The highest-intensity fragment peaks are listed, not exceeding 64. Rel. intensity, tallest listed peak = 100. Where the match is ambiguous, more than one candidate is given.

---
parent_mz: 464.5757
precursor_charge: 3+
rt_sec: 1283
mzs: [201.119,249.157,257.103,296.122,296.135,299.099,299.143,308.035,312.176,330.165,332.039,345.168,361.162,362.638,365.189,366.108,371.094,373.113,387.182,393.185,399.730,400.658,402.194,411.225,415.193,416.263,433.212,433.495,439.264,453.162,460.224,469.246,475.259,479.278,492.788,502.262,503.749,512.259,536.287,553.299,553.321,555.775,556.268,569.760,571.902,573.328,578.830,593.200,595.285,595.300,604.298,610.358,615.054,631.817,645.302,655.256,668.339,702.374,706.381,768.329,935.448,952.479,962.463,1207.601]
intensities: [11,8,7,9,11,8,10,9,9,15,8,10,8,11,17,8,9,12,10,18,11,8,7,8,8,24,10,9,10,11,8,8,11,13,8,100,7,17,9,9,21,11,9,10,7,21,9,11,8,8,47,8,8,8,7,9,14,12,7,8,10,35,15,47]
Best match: IAPSAHFDHGLAR
Confidence: very strong
Modified residues: none
Precursor error: -3.8 ppm
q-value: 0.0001
From protein: FtsZ-localized protein C (fzlC, A0A0H3C3S1)
Location: 536-548
Taxon: Caulobacter vibrioides
Observed mass: 1390.705 Da
Specificity: one end was not made by the enzyme
Residues whose order the peaks leave open: I1-A2, H6-F7, G10-R13
Fragment matches:
296.135,int SAH
393.185,int PSAH
416.263,y4
503.749,y9-NH3^2+
512.259,y9^2+
536.287,y5-NH3
553.321,y5
555.775,y10^2+
595.300,y11-H2O^2+
604.298,y11^2+
668.339,y6
706.381,b7-H2O
935.448,y8-NH3
952.479,y8
1207.601,y11

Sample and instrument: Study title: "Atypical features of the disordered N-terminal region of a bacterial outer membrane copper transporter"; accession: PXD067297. Organism of origin: Caulobacter vibrioides NA1000. Recorded for this sample: strain: NA1000; medium: PYE. Digest: trypsin. Which instrument? timsTOF Pro.